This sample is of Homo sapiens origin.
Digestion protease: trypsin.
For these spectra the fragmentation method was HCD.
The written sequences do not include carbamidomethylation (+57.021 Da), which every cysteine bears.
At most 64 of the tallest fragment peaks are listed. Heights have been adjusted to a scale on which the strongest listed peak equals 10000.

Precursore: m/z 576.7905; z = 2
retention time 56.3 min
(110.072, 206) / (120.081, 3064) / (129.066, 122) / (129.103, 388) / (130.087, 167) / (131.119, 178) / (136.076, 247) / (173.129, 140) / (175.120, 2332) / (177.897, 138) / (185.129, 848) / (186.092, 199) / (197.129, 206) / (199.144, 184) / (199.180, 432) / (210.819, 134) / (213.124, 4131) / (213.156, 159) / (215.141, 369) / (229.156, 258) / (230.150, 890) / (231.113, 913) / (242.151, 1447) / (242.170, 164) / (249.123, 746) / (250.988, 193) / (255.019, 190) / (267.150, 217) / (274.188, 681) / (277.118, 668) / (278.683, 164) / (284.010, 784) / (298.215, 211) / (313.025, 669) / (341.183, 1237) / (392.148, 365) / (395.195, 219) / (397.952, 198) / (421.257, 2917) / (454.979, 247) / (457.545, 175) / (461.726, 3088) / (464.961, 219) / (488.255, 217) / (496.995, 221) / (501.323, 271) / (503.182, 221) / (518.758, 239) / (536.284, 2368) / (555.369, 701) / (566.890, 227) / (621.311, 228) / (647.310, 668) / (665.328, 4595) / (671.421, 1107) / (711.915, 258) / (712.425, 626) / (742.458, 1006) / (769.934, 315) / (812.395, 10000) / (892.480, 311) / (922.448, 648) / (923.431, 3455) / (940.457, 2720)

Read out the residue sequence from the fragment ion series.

Precursor (2+) at m/z 576.7905: neutral mass 1151.566 Da.

y ions in order from the C-terminus, measured from water plus a proton (19.018):
y1 175.120: +156.102 = R
y2 274.188: +99.068 = V
y3 421.257: +147.069 = F
y4 536.284: +115.027 = D
y5 665.328: +129.044 = E
y6 812.395: +147.067 = F
y7 940.457: +128.062 = Q
Interval from the last y ion to the full peptide (MH+): 212.12 = a gap, left open

b ladder from the N-terminus, baseline proton = 1.007:
b? 213.124: +212.117 = a gap, left open
b? 341.183: +128.059 = Q
b? 488.255: +147.072 = F

The steps fix [212.117]QFEDFVR, where a mass stands for residues that they leave open.

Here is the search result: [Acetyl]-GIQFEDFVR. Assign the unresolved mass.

212.117 Da is [Acetyl]-GI, whose residues add up to 212.116.
The peptide's calculated mass is 1151.561 Da.

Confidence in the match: 0.99
Fragment assignments:
m/z 175.120: y1
m/z 274.188: y2
m/z 421.257: y3
m/z 536.284: y4
m/z 665.328: y5
m/z 812.395: y6
m/z 940.457: y7
m/z 213.124: b2
m/z 341.183: b3
m/z 488.255: b4
m/z 922.448: y7-H2O
m/z 923.431: y7-NH3
m/z 461.726: y7-H2O++
m/z 518.758: y8-NH3++
m/z 185.129: a2
m/z 242.151: int IQ
m/z 249.123: int FE-CO
m/z 277.118: int FE
m/z 392.148: int FED
m/z 120.081: immonium F